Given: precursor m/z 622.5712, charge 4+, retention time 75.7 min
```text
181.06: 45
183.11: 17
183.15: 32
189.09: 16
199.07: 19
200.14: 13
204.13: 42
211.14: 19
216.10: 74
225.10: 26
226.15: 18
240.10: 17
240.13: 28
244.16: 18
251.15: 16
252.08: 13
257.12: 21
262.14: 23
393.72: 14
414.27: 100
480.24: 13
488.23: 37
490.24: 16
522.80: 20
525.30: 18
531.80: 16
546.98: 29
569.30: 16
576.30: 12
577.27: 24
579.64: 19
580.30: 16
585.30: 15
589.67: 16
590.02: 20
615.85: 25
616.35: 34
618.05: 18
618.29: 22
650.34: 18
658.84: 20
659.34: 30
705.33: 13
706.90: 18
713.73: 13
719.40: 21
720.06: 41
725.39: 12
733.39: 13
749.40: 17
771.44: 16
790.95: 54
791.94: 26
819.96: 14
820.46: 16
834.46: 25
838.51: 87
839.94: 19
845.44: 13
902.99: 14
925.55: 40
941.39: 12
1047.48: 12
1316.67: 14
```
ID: SQQQLHSPALS[+79.9663]PAHSPAKQPLGK, probability 98%
Modifications: phosphorylation on S11; Elemental formula: C105H172N33O35P; Mass error: +5.0 ppm; Share of listed intensity explained: 49%; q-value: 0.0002; Neutral mass: 2486.256 Da; Order not fixed by the main ion series: S1-Q2, Q3-L5, H6-S7, P8-S11, P12-A13, P16-Q19, P20-L21, G22-K23
Labelled peaks: y2 (204.13); y4 (414.27); y8 (838.51); y9 (925.55); y10^2 (531.80); y12^2 (615.85); y16^2 (839.94); b2 (216.10); b5 (585.30); y5-NH3 (525.30); y10-H2O^2 (522.80); y14-H3PO4^2 (706.90); y16-H3PO4^2 (790.95); y17-H3PO4^2 (834.46); y18-H3PO4^2 (902.99); b2-NH3 (199.07); b6-NH3 (705.33); b11-H3PO4^2 (580.30); int PL-CO (183.15); int AK (200.14); int PL (211.14); int HS (225.10); int LH (251.15); int QQ (257.12); int PAHSP (490.24)

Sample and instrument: Organisms in this study: Macaca mulatta and Rattus norvegicus. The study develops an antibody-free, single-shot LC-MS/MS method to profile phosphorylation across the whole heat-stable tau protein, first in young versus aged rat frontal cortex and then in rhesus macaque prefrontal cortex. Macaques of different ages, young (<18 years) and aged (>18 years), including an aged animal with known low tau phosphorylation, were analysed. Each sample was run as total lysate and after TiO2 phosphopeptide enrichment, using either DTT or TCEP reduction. The sample: material: dorsolateral prefrontal cortex; time: 25.3 years of age; age group: aged; extract: heat-stable fraction, TiO2 phosphopeptide enrichment. The sample was digested using trypsin. Instrument of acquisition: Q Exactive.